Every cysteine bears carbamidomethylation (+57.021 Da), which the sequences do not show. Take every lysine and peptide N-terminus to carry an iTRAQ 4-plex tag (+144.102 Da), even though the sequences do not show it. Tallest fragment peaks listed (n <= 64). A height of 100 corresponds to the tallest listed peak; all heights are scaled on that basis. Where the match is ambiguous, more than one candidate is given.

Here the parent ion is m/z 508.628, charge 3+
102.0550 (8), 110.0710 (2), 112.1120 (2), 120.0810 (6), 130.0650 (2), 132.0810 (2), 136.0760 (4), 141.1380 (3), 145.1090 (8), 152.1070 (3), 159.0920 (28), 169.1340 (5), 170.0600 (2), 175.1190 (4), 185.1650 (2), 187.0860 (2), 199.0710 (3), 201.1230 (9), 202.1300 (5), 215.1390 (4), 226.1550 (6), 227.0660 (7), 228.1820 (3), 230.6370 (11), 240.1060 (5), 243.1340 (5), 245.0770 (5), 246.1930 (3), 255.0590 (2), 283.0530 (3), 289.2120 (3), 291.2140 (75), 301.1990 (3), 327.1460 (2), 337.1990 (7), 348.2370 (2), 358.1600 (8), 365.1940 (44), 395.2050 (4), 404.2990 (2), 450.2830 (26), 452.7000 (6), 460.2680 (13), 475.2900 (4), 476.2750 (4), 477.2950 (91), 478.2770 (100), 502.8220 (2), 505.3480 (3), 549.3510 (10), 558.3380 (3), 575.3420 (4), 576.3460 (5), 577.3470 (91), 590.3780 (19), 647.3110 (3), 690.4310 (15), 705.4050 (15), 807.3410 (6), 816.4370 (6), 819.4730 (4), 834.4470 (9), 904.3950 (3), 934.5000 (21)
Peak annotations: 102.0550 -> imm(E); 136.0760 -> imm(Y); 145.1090 -> tag ion; 159.0920 -> imm(W); 202.1300 -> b1; 215.1390 -> internal-IE-CO; 227.0660 -> internal-ED-H2O; 230.6370 -> y2-NH3++; 243.1340 -> internal-IE; 245.0770 -> internal-ED; 291.2140 -> y1; 337.1990 -> a2; 358.1600 -> internal-IED; 365.1940 -> b2; 450.2830 -> a3; 460.2680 -> b3-H2O; 477.2950 -> y2; 478.2770 -> b3; 549.3510 -> a4; 577.3470 -> b4; 590.3780 -> y3; 690.4310 -> b5; 705.4050 -> y4; 816.4370 -> y5-H2O; 819.4730 -> b6; 834.4470 -> y5; 934.5000 -> b7
ID: GYIVIEDLWK
Match probability: 0.99
Close rivals: none
Modifications: only the fixed ones
Formula: C68[13C]6H114N14[15N]2O18
Monoisotopic mass: 1522.8639 Da
Explained intensity: 83%
Measured neutral mass: 1522.862 Da

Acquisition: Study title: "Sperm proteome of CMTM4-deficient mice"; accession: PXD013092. organism=Mus musculus. Conditions of this sample: material: sperm; itraq mix: Cmtm4 knockout and wild type. For digestion, trypsin was used. These spectra were measured on Q Exactive.